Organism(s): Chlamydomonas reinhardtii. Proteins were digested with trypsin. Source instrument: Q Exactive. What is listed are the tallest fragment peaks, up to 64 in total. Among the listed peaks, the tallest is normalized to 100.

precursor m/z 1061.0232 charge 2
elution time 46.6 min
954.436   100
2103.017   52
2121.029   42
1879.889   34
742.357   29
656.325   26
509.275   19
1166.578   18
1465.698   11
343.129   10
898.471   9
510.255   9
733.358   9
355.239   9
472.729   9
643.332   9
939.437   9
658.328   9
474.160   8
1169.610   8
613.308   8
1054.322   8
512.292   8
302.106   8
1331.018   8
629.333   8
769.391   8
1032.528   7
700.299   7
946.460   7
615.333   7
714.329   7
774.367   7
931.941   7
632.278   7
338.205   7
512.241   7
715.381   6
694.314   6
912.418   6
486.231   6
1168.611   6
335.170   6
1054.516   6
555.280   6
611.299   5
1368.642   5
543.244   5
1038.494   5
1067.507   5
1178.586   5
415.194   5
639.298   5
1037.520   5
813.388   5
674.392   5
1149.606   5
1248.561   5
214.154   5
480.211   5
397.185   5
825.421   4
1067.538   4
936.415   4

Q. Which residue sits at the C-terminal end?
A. That is tyrosine (Y).

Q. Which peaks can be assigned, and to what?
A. y4 = 613.308, y5 +E = 742.357, y7 +PD = 954.436, y8 +L = 1067.507, y9 +V = 1166.578, y11 +AM = 1368.642, y12 +P = 1465.698, y12++ = 733.358, y16 = 1879.889, b3 +QIL = 355.239, b6 +GDE = 656.325, b10 = 1054.516, y7-H2O = 936.415, y16-NH3++ = 931.941, b3-NH3 = 338.205, b5-H2O = 509.275, b5-NH3 = 510.255, b6-NH3 = 639.298, b11-H2O = 1149.606, a2 = 214.154, parent = 2121.029, int PAMVL = 512.292

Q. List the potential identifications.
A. QILGDEPAMVLPDERQFY
Est. probability: 0.99